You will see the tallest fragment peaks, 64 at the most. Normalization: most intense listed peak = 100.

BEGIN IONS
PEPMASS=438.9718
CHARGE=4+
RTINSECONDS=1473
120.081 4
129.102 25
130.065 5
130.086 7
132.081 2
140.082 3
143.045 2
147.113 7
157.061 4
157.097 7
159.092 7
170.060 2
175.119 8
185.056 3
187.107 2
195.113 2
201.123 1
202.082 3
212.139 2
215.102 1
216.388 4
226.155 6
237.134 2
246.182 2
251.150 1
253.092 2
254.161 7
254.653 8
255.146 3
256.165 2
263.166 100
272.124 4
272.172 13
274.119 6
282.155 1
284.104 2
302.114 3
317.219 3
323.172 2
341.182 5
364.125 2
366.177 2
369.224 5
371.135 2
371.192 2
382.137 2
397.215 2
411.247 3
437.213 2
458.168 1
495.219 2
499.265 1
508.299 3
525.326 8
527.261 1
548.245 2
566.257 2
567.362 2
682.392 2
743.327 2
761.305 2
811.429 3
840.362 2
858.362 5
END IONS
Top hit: VGVDPKDWTDDPRPR 0.90
Modified residues: none
Molecular formula: C76H117N23O25
Error: -0.6 ppm
Intensity explained: 67%
Bonds covered: 6 of 14
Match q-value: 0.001
From protein: Trehalase (AA0117_g7589, A0A177E1G8)
Residues: 185-199
Neutral mass: 1751.858 Da
Stretches of unproven order: V1-G2, P5-D11, P12-R13
Peak identities: y1 175.119, y2 272.172, y4 525.326, y4(2+) 263.166, b2 157.097, b3 256.165, b4 371.192, y2-H2O 254.161, y2-NH3 255.146, y3-NH3 411.247, y4-NH3 508.299, y4-NH3(2+) 254.653, a2 129.102, int. VD-CO 187.107, int. VD 215.102, int. PK 226.155, int. GVD 272.124, int. DW-CO 274.119, int. DW 302.114, int. DPK 341.182, int. PKDW 527.261, immonium W 159.092

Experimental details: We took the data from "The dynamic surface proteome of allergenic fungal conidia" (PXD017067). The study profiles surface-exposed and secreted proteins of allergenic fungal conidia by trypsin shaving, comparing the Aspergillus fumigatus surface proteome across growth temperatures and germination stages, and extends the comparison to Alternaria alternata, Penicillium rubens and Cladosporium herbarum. Experimental condition: organism: Alternaria alternata; material: resting conidia. Digestion: trypsin. Source instrument: Q Exactive.